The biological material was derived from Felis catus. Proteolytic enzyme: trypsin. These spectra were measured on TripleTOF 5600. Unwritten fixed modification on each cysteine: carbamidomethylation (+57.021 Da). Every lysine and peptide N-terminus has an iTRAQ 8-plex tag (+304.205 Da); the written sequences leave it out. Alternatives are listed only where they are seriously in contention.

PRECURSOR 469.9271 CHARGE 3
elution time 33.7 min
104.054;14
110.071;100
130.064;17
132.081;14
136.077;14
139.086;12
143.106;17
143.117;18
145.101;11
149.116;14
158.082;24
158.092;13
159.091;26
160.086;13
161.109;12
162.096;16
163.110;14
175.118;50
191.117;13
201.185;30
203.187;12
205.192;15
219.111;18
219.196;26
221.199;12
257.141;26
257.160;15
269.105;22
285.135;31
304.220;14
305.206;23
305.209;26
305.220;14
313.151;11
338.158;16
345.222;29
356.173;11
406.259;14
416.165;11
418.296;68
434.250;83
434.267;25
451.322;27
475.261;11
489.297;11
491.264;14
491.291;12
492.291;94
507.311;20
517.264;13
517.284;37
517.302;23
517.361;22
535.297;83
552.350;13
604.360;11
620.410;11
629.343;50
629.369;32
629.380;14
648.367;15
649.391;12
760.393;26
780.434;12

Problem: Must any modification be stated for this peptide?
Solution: No, none.

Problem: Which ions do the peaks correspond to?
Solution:
ion	m/z
y1 +R	175.12
y3 +AV	345.22
y4 +F	492.29
y5 +H	629.34
y6 +M	760.39
b1 +E	434.25
b2 +T	535.30
y1-NH3	158.09
y2-NH3	257.16
y4-NH3	475.26
b2-H2O	517.28
a1	406.26
a2	507.31
internal FA-CO	191.12
internal FA	219.11
internal MH	269.11
internal HF	285.14
immonium M	104.05
immonium H	110.07
tag ion	305.21

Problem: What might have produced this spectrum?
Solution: ETLMHFAVR [near certain]

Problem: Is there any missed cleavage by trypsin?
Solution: The peptide contains none.